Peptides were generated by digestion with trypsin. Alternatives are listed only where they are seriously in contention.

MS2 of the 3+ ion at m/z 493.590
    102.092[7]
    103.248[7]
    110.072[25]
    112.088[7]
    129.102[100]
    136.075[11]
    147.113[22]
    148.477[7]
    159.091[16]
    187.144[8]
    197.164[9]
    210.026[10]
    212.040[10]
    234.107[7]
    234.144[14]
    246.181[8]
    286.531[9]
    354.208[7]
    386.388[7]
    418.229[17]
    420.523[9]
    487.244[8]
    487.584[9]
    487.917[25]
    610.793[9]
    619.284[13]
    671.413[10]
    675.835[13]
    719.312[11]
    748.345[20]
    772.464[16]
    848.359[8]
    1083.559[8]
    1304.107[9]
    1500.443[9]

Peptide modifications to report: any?
Modifications to report: none.

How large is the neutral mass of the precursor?
(m/z − 1.00728) × 3 = 1477.748 Da.

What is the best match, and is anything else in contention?
KLETMKTDNPSSK - 0.99

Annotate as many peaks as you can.
| m/z | ion |
|---|---|
| 147.11 | y1 |
| 234.14 | y2 |
| 418.23 | y4 |
| 748.35 | y7 |
| 619.28 | y11^2 |
| 675.84 | y12^2 |
| 129.10 | y1-H2O |
| 354.21 | b3-NH3 |
| 487.58 | precursor-H2O^3 |
| 487.92 | precursor-NH3^3 |

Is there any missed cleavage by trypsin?
Uncut after K1 and K6; total 2.

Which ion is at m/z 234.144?
The peak at m/z 234.144 comes from y2, that is, the last 2 residues (SK), charge 1+.

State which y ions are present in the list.
y1, y2, y4, y7, y11 and y12.

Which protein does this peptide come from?
Calcium load-activated calcium channel (Q8LDF3), residues 57 to 69; it is shared, with other genes numbering 1.